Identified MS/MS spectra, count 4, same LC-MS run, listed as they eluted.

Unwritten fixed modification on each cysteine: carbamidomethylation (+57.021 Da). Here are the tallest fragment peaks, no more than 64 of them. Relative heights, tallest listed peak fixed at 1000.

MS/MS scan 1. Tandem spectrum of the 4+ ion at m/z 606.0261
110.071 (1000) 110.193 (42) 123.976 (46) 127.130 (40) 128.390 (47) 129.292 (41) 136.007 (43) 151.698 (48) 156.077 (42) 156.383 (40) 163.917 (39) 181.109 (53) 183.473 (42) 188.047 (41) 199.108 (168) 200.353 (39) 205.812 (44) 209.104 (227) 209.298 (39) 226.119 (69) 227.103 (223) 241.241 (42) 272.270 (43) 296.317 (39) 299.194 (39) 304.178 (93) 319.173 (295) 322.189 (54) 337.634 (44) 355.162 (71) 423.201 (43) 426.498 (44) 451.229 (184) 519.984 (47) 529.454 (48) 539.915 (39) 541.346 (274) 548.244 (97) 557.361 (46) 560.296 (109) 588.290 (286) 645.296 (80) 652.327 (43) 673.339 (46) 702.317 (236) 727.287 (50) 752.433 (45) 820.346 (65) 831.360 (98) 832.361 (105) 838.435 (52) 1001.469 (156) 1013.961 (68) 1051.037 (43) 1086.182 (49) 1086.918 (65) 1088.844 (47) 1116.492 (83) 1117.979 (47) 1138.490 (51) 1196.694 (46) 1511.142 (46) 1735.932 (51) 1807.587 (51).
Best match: HALEHPEPGAEHN(+0.98)GLEGPNDSGR, probability 99%
Assigned peaks: H immonium (110.071); a2 (181.109); int PE-CO (199.108); b2 (209.104); b4^2 (226.119); int PE (227.103); b3-H2O (304.178); y3 (319.173); b3 (322.189); int EPGA (355.162); int HN(+0.98)GL (423.201); b4 (451.229); y5 (548.244); a5 (560.296); b5 (588.290); y6 (645.296); y7 (702.317); y8 (831.360); y8 isotope (832.361); y10 (1001.469); y11 (1116.492)

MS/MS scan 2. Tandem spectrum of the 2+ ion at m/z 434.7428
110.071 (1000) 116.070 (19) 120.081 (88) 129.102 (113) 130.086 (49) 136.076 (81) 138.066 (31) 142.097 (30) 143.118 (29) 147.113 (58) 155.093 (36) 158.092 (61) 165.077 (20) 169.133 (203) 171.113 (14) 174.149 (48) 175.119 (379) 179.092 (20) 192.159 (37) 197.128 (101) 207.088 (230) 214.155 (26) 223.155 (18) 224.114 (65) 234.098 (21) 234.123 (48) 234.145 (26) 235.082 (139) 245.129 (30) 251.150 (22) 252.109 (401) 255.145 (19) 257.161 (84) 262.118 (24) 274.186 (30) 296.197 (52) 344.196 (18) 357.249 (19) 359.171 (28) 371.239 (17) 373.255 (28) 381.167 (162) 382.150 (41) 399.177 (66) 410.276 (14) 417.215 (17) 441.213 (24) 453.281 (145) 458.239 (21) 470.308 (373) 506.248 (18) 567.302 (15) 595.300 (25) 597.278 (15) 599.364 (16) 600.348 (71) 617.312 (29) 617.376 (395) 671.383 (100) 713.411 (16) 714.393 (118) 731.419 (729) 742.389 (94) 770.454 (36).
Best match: HNFPVVR, probability 99%
Assigned peaks: H immonium (110.071); F immonium (120.081); y1-NH3 (158.092); int PV-CO (169.133); y1 (175.119); int PV (197.128); a2 (224.114); b2-H2O (234.098); int NF-CO (234.123); b2-NH3 (235.082); int FP (245.129); b2 (252.109); y2-NH3 (257.161); int NF (262.118); y2 (274.186); int PVV (296.197); int FPV (344.196); int NFP (359.171); y3 (373.255); b3-H2O (381.167); b3-NH3 (382.150); b3 (399.177); y4-NH3 (453.281); int NFPV (458.239); y4 (470.308); a5 (567.302); b5 (595.300); y5-NH3 (600.348); y5 (617.376); y6-NH3 (714.393); y6 (731.419)

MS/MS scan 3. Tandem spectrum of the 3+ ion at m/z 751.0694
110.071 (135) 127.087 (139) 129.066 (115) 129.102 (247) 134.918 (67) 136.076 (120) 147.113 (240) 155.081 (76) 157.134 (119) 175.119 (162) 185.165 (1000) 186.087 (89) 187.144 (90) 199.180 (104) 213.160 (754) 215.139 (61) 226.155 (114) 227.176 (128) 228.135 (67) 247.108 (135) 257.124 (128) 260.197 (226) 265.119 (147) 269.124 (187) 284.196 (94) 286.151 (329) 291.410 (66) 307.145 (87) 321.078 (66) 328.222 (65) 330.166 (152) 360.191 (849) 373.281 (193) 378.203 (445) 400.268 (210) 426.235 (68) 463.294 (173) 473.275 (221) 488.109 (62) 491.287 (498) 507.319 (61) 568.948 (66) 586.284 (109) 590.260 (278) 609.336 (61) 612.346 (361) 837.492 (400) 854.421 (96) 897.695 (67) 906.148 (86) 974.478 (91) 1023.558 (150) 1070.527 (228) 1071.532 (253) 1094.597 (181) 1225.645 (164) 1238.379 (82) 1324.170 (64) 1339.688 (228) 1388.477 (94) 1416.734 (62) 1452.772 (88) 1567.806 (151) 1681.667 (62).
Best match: VLAGQTLDINMAGEPKPDRPK at M+1, probability 90%
Assigned peaks: y1-H2O (129.102); y1 (147.113); a2 (185.165); b2 (213.160); y2-H2O (226.155); int AGQ (257.124); b3 (284.196); int TLD (330.166); y3 (400.268); y5 (612.346); y7 (837.492); y9 (1023.558); y10 (1094.597); y11 (1225.645); y12 (1339.688); y13 (1452.772); y14 (1567.806)

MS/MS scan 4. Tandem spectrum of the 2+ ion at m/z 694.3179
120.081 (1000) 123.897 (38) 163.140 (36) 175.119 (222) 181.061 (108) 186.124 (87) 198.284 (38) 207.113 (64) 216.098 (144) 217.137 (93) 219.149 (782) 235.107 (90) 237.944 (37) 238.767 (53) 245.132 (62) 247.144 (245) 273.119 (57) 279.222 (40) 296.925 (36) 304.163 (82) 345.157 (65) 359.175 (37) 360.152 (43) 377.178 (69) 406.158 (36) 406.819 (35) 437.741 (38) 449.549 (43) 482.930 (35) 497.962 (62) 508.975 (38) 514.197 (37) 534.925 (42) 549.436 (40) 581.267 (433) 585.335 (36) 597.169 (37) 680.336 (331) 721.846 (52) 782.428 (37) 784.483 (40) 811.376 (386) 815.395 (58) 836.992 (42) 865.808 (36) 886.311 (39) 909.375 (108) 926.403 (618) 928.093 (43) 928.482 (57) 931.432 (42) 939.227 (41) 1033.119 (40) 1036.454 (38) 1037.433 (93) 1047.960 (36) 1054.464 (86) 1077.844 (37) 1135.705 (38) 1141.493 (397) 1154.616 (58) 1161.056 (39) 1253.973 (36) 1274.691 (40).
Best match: VFSQN(+0.98)MVGFSDR, probability 99%
Assigned peaks: F immonium (120.081); y1 (175.119); int FS-CO (207.113); int SQ (216.098); a2 (219.149); int FS (235.107); b2 (247.144); y2-NH3 (273.119); int VGF (304.163); y3-NH3 (360.152); y3 (377.178); y5 (581.267); y6 (680.336); y7 (811.376); y8-NH3 (909.375); y8 (926.403); y9-H2O (1036.454); y9-NH3 (1037.433); y9 (1054.464); y10 (1141.493)

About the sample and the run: The sample was sourced from Homo sapiens. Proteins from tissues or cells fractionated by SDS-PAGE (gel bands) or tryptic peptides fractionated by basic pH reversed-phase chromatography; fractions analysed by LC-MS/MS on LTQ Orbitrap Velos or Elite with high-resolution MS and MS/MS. Recorded for this sample: clinical group: histologically normal; time: adult; material: heart; extract: basic reversed-phase peptide fractionation; method: basic reversed-phase fractionation, LTQ Orbitrap Elite; fraction: 21. The digesting enzyme was trypsin. The method of fragmentation was HCD.